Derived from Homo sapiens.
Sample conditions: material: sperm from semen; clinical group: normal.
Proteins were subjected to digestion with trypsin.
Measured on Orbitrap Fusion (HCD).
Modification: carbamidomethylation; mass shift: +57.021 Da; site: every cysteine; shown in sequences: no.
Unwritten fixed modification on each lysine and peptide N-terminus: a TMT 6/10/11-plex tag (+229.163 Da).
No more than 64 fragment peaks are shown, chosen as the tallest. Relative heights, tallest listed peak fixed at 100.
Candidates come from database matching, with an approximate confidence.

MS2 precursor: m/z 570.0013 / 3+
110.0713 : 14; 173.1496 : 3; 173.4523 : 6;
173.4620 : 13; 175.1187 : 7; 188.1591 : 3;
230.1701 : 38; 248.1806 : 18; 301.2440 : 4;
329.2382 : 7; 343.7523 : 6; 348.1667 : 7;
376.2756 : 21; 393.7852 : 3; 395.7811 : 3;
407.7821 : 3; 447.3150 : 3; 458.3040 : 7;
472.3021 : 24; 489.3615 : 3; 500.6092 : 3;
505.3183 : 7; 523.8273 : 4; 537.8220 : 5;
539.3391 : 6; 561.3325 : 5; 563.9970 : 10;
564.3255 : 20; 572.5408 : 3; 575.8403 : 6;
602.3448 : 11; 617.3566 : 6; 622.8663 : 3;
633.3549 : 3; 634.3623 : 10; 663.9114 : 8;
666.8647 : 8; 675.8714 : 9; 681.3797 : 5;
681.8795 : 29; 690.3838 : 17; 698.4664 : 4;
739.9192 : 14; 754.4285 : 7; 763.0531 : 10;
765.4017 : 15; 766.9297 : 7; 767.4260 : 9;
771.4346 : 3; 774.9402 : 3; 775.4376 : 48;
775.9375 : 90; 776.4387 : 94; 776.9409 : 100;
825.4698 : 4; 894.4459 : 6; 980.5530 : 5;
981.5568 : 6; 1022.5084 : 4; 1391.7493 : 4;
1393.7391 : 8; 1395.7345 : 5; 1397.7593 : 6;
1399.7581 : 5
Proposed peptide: VKQEMEEK
Probability correct: 0.99
Next best: none found
PTMs: only the fixed ones
Calculated mass: 1706.9845 Da
Precursor error: -1.4 ppm
Intensity explained: 27%
Bonds covered: 7 of 7
Source protein: Intraflagellar transport protein 57 homolog (IFT57, Q9NWB7)
Location: 356-363
Observed mass: 1706.982 Da
Ion assignments:
110.0713 : 14 unknown; 173.1496 : 3 unknown; 173.4523 : 6 unknown;
173.4620 : 13 unknown; 175.1187 : 7 unknown; 188.1591 : 3 unknown;
230.1701 : 38 intact tag; 248.1806 : 18 unknown; 301.2440 : 4 a1;
329.2382 : 7 b1; 343.7523 : 6 b2^2+; 348.1667 : 7 unknown;
376.2756 : 21 y1; 393.7852 : 3 unknown; 395.7811 : 3 unknown;
407.7821 : 3 b3^2+; 447.3150 : 3 unknown; 458.3040 : 7 unknown;
472.3021 : 24 b4^2+; 489.3615 : 3 unknown; 500.6092 : 3 unknown;
505.3183 : 7 y2; 523.8273 : 4 unknown; 537.8220 : 5 b5^2+;
539.3391 : 6 unknown; 561.3325 : 5 unknown; 563.9970 : 10 parent-H2O^3+;
564.3255 : 20 parent-NH3^3+; 572.5408 : 3 unknown; 575.8403 : 6 unknown;
602.3448 : 11 b6^2+; 617.3566 : 6 unknown; 622.8663 : 3 unknown;
633.3549 : 3 unknown; 634.3623 : 10 y3; 663.9114 : 8 unknown;
666.8647 : 8 b7^2+; 675.8714 : 9 unknown; 681.3797 : 5 y7-H2O^2+;
681.8795 : 29 unknown; 690.3838 : 17 y7^2+; 698.4664 : 4 unknown;
739.9192 : 14 unknown; 754.4285 : 7 unknown; 763.0531 : 10 unknown;
765.4017 : 15 y4; 766.9297 : 7 unknown; 767.4260 : 9 unknown;
771.4346 : 3 unknown; 774.9402 : 3 unknown; 775.4376 : 48 unknown;
775.9375 : 90 unknown; 776.4387 : 94 unknown; 776.9409 : 100 unknown;
825.4698 : 4 unknown; 894.4459 : 6 y5; 980.5530 : 5 unknown;
981.5568 : 6 unknown; 1022.5084 : 4 y6; 1391.7493 : 4 unknown;
1393.7391 : 8 unknown; 1395.7345 : 5 unknown; 1397.7593 : 6 unknown;
1399.7581 : 5 unknown